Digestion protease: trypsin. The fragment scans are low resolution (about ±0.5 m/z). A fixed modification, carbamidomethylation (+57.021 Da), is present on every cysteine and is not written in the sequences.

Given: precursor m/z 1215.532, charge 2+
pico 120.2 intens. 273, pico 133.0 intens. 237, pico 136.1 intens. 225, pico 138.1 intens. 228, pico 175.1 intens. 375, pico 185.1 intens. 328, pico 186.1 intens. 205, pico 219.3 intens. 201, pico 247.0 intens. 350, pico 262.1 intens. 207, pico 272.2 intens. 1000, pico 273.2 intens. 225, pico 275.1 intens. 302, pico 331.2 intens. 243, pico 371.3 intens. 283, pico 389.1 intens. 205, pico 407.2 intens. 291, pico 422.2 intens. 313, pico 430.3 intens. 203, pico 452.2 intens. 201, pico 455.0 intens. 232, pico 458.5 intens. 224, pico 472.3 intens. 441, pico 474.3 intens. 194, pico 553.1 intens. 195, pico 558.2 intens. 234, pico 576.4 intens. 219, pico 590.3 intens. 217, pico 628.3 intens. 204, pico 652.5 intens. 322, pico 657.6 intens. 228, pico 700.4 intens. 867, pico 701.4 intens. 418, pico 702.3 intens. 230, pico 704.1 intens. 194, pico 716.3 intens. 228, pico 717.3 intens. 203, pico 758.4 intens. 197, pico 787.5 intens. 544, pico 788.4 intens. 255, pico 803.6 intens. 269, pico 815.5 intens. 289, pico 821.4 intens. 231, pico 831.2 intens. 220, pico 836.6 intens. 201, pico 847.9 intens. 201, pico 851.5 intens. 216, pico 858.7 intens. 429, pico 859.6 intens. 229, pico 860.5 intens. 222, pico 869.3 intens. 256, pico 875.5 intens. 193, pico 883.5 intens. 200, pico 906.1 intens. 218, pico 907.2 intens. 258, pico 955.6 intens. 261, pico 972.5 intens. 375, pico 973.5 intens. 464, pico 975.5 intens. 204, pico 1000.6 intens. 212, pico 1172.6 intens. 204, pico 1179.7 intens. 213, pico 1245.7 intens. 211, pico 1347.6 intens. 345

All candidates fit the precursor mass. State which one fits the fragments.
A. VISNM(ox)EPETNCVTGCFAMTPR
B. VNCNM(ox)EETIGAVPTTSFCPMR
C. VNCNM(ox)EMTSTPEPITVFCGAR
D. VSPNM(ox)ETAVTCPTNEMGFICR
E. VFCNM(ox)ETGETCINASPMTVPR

Option E. Compare the matched b and y ions: 3 for A, 1 for B, 2 for C, 2 for D and 12 for E.

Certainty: confident
Peak labels: 175.1: y1 | 272.2: y2 | 371.3: y3 | 472.3: y4 | 700.4: y6 | 787.5: y7 | 858.7: y8 | 972.5: y9 | 1245.7: y11 | 247.0: b2 | 407.2: b3 | 219.3: a2 | 120.2: immonium F | 701.4: y6 isotope | 788.4: y7 isotope | 859.6: y8 isotope